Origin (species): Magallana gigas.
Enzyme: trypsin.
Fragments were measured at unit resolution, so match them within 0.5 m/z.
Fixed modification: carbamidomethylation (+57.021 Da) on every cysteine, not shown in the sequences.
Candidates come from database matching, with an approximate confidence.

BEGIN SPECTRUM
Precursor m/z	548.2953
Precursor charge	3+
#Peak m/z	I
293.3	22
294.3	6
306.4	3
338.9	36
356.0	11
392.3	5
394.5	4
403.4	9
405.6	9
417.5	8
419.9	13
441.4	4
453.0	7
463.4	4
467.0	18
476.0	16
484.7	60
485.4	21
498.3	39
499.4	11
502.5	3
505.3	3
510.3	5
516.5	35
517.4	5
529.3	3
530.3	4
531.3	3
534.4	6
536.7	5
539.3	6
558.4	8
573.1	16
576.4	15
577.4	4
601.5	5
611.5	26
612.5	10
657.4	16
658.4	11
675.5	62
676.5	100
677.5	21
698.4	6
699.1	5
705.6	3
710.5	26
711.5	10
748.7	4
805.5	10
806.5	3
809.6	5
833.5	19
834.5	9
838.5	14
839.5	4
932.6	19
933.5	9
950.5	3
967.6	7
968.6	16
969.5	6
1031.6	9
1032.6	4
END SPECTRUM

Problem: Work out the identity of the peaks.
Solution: y6+ 676.5; y6++ 338.9; y7+ 805.5; y7++ 403.4; y8+ 968.6; y9++ 534.4; b4+ 463.4; b5+ 576.4; b7+ 838.5; b7++ 419.9; b8+ 967.6; b5-H2O+ 558.4; b6-H2O+ 657.4; y8++ or b8++ 484.7; b6+ or b12++ 675.5; b5+ isotope 577.4; y6+ isotope 677.5; y7+ isotope 806.5; b7+ isotope 839.5; y8+ isotope 969.5

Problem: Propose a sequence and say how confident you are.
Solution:
- FSLDLVYEPTAIFK, probability 99%